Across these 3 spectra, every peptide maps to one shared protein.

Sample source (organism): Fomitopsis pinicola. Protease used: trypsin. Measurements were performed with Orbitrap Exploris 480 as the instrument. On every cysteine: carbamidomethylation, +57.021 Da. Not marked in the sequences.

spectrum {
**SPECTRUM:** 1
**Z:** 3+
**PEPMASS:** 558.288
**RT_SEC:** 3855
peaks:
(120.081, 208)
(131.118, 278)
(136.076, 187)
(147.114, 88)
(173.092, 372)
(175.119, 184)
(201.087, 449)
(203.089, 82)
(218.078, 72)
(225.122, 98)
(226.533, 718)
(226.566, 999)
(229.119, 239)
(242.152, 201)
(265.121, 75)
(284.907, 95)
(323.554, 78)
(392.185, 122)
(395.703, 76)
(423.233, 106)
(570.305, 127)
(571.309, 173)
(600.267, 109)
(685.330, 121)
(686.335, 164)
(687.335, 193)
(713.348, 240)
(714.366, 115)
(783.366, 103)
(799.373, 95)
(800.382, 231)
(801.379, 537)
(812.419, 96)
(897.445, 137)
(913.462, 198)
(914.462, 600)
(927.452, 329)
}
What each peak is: {"175.119": "y1 +R", "600.267": "y4 +QCH", "713.348": "y5 +L", "812.419": "y6 +V", "927.452": "y7 +D", "242.152": "b2 +LQ", "225.122": "b2-NH3", "136.076": "Imm-Y"}
Rank 1: LQVEYIDVLQCHR
ID confidence: 99%
Runners-up: n/a
Looks chimeric with: AELNDFFTR/2 at m/z 556.77, with b2 201.087, y3 423.233, y4 570.305, y5 685.330, y6 799.373

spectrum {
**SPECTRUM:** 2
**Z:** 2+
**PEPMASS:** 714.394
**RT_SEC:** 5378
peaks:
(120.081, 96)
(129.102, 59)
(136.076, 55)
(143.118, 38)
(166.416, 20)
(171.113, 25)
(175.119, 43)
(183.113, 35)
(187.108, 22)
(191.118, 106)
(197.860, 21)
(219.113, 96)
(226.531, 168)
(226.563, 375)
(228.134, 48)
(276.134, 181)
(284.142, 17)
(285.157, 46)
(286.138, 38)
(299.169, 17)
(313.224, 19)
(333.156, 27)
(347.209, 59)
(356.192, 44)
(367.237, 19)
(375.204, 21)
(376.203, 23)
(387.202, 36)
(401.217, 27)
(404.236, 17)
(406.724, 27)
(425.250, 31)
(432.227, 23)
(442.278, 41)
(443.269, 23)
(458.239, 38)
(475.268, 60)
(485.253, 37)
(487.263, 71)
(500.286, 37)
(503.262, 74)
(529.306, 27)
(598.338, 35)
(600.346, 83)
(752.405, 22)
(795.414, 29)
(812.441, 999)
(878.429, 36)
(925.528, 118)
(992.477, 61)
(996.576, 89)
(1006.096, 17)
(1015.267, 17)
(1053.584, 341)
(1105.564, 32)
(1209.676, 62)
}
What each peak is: {"175.119": "y1 +R", "442.278": "y4 +PLG", "529.306": "y5 +S", "812.441": "y7 +PW", "406.724": "y7(2+)", "925.528": "y8 +I", "1053.584": "y10 +GA", "1209.676": "y12 +GV", "219.113": "b2 +AF", "276.134": "b3 +G", "375.204": "b4 +V", "432.227": "b5 +G", "503.262": "b6 +A", "425.250": "y4-NH3", "795.414": "y7-NH3", "485.253": "b6-H2O", "598.338": "b7-H2O", "191.118": "a2", "347.209": "a4", "475.268": "a6", "143.118": "int. LG-CO", "171.113": "int. LG", "228.134": "int. VGA", "284.142": "int. PW", "285.157": "int. GVGA", "120.081": "Imm-F"}
Rank 1: AFGVGAIPWSPLGR
ID confidence: 99%
Runners-up: n/a

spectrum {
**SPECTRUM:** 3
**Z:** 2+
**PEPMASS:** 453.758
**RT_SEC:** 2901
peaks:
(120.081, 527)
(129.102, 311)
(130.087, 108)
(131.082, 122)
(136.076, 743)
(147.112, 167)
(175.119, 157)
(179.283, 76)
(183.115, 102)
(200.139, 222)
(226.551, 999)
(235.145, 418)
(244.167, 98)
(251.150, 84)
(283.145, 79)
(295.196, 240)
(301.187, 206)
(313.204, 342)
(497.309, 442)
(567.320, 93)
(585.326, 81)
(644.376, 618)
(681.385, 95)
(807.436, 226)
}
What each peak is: {"147.112": "y1 +K", "244.167": "y2 +P", "301.187": "y3 +G", "497.309": "y5 +PV", "644.376": "y6 +F", "807.436": "y7 +Y", "129.102": "y1-H2O", "130.087": "y1-NH3", "235.145": "a2", "120.081": "Imm-F", "136.076": "Imm-Y"}
Rank 1: VYFPVGPK
ID confidence: 99%
Runners-up: n/a

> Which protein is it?
NADP-dependent oxidoreductase domain-containing protein (FOMPIDRAFT_1026259, S8DNT8, Fomitopsis schrenkii).

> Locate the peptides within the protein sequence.
VYFPVGPK (96-103), LQVEYIDVLQCHR (140-152), AFGVGAIPWSPLGR (227-240).

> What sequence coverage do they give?
10%, that is 35 of 346 residues.